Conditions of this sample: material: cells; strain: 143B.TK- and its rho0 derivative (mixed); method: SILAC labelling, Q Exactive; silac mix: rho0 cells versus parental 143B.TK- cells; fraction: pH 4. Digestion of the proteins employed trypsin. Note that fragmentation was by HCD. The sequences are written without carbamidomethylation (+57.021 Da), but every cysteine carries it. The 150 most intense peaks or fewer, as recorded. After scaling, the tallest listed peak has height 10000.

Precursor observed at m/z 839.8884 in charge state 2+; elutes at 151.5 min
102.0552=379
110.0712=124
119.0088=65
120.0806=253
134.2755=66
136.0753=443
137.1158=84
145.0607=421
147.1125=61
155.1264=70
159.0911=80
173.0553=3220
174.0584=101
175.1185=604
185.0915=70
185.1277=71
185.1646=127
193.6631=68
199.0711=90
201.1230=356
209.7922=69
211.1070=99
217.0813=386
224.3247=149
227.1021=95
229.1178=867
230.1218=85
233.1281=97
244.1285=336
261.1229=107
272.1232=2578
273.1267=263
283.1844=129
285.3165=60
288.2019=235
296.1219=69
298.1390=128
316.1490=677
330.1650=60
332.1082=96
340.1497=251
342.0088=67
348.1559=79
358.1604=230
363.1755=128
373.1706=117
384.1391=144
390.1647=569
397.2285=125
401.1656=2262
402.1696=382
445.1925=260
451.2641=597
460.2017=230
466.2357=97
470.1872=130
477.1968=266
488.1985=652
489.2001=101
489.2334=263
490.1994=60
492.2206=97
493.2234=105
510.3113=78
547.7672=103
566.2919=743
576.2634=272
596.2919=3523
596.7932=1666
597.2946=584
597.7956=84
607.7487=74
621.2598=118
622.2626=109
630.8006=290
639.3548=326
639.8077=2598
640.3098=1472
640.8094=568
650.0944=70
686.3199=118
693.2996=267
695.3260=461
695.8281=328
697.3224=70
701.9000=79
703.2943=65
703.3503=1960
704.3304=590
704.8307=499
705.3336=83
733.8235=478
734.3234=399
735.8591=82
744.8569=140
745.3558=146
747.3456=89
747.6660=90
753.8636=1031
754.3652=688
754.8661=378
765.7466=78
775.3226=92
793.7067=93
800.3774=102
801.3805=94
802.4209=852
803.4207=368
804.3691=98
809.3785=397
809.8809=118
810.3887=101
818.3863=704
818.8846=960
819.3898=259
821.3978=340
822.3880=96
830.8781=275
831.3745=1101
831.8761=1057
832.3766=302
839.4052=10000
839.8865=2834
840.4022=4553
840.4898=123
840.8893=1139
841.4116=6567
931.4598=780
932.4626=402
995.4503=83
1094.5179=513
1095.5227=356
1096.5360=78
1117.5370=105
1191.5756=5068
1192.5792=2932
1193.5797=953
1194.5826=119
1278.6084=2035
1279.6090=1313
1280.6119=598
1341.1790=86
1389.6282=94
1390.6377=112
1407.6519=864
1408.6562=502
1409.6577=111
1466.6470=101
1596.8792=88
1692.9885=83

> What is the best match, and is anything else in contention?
{"(+43.01)-EVESPYEVHDYIR": "99%"}

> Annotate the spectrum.
y1 175.1185, y2 288.2019, y3 451.2641, y4 566.2919, y5 703.3503, y6 802.4209, y7 931.4598, y7 2+ 466.2357, y8 1094.5179, y8 2+ 547.7672, y9 1191.5756, y9 2+ 596.2919, y10 1278.6084, y10 2+ 639.8077, y11 1407.6519, y11 2+ 704.3304, y12 2+ 753.8636, b1 173.0553, b2 272.1232, b3 401.1656, b4 488.1985, y5-NH3 686.3199, y10-H2O 2+ 630.8006, y11-H2O 1389.6282, y11-H2O 2+ 695.3260, y12-H2O 2+ 744.8569, y12-NH3 2+ 745.3558, b4-H2O 470.1872, a1 145.0607, a2 244.1285, a3 373.1706, a4 460.2017, precursor-H2O 2+ 830.8781, precursor-NH3 2+ 831.3745, precursor 2+ 839.8865, int SP 185.0915, int ES-H2O 199.0711, int VE-CO 201.1230, int VE-H2O 211.1070, int ES 217.0813, int VE 229.1178, int PY-CO 233.1281, int PY 261.1229, int VES-H2O 298.1390, int VES 316.1490, int SPY 348.1559, int PYE 390.1647, int ESPY 477.1968, int PYEV 489.2334, imm. E 102.0552, imm. H 110.0712, imm. Y 136.0753, b1 13C 174.0584, int VE 13C 230.1218, b2 13C 273.1267, b3 13C 402.1696, b4 13C 489.2001, b4 13C2 490.1994, y9 2+ 13C 596.7932, y9 2+ 13C2 597.2946, y9 2+ 13C3 597.7956, y10 2+ 13C 640.3098, y10 2+ 13C2 640.8094, y11-H2O 2+ 13C 695.8281, y11 2+ 13C 704.8307, y11 2+ 13C2 705.3336, y12 2+ 13C 754.3652, y12 2+ 13C2 754.8661, y6 13C 803.4207, precursor-NH3 2+ 13C 831.8761, precursor-NH3 2+ 13C2 832.3766, y7 13C 932.4626, y8 13C 1095.5227, y9 13C 1192.5792, y9 13C2 1193.5797, y9 13C3 1194.5826, y10 13C 1279.6090, y10 13C2 1280.6119, y11-H2O 13C 1390.6377, y11 13C 1408.6562, y11 13C2 1409.6577

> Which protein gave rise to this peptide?
GRB10-interacting GYF protein 2 (GIGYF2, Q6Y7W6), residues 1163 to 1175.

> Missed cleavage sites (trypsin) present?
Zero missed sites.